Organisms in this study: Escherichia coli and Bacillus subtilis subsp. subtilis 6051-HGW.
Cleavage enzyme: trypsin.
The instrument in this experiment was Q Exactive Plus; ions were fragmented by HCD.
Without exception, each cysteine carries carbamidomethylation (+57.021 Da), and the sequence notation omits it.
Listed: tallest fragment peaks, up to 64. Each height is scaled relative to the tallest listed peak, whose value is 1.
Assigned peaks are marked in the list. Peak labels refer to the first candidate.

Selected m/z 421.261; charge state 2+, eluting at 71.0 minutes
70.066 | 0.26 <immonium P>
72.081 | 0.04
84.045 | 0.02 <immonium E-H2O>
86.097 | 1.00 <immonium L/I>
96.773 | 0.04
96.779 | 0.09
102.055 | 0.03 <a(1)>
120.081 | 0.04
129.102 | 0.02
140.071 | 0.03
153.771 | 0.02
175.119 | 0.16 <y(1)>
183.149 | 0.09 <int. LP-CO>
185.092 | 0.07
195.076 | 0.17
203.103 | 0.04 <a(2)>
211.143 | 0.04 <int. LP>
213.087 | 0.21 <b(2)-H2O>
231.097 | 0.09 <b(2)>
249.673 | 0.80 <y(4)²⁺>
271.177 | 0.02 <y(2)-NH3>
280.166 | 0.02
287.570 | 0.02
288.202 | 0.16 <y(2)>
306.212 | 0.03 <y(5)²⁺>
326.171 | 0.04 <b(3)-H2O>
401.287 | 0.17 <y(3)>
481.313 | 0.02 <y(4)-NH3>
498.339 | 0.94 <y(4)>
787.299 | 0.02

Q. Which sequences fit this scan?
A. ETLPLLR (prob. 0.99)

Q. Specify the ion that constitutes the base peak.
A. The ion observed at m/z 86.097 is immonium L/I. It represents the immonium ion of leucine or isoleucine.

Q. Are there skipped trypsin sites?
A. There are none.

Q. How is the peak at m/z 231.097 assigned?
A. The ion b(2) accounts for m/z 231.097: the first 2 residues (ET), charge 1+.

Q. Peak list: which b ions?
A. b2.